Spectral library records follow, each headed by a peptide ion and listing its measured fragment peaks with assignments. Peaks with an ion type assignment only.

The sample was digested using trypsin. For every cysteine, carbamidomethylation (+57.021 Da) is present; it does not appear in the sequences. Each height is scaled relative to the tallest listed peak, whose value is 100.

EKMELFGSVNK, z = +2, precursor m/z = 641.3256
261.151 5 y(2)
371.169 4 b(3)-H2O
389.182 4 b(3)
447.252 2 y(4)
500.214 3 b(4)-H2O
504.272 6 y(5)
518.222 1 b(4)
568.290 1 y(10)-NH3++
576.803 5 y(10)++
613.297 3 b(5)-H2O
631.308 3 b(5)
651.344 12 y(6)
764.425 10 y(7)
778.376 2 b(6)
817.387 2 b(7)-H2O
893.465 12 y(8)
904.418 1 b(8)-H2O
1024.510 14 y(9)
1281.642 100 parent
Reliability: 99%